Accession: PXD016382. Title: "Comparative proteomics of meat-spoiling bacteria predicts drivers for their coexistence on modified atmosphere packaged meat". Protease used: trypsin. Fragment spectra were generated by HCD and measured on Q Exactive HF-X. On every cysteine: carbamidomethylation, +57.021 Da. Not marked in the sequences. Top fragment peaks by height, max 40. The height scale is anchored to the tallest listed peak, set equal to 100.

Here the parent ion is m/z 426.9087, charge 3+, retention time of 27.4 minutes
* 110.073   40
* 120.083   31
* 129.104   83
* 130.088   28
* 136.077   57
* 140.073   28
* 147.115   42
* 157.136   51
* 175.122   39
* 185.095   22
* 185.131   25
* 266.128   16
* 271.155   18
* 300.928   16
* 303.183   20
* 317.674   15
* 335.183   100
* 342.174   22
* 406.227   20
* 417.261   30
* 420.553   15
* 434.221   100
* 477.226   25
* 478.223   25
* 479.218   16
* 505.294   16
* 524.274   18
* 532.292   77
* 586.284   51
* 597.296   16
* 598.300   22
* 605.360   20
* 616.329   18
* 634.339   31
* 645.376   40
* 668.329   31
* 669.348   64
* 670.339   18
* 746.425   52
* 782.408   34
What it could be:
1. RNYVTLDNKR, 99%
Mods: none
Molecular formula: C54H91N19O17
Monoisotopic mass: 1277.6840 Da
Error: +15.8 ppm
Source protein: DNA topoisomerase 1 (topA, A0A1D2KVS2)
Location: 490-499
Measured neutral mass: 1277.704 Da
Interpreted peaks:
* 110.073   40 [unassigned]
* 120.083   31 [unassigned]
* 129.104   83 [unassigned]
* 130.088   28 [unassigned]
* 136.077   57 [immonium Y]
* 140.073   28 [unassigned]
* 147.115   42 [unassigned]
* 157.136   51 [unassigned]
* 175.122   39 [y1]
* 185.095   22 [unassigned]
* 185.131   25 [unassigned]
* 266.128   16 [unassigned]
* 271.155   18 [b2]
* 300.928   16 [unassigned]
* 303.183   20 [unassigned]
* 317.674   15 [b5++]
* 335.183   100 [unassigned]
* 342.174   22 [unassigned]
* 406.227   20 [a3]
* 417.261   30 [y3]
* 420.553   15 [unassigned]
* 434.221   100 [b3]
* 477.226   25 [unassigned]
* 478.223   25 [unassigned]
* 479.218   16 [unassigned]
* 505.294   16 [unassigned]
* 524.274   18 [unassigned]
* 532.292   77 [y4]
* 586.284   51 [unassigned]
* 597.296   16 [unassigned]
* 598.300   22 [unassigned]
* 605.360   20 [unassigned]
* 616.329   18 [b5-H2O]
* 634.339   31 [b5]
* 645.376   40 [y5]
* 668.329   31 [unassigned]
* 669.348   64 [unassigned]
* 670.339   18 [unassigned]
* 746.425   52 [y6]
* 782.408   34 [unassigned]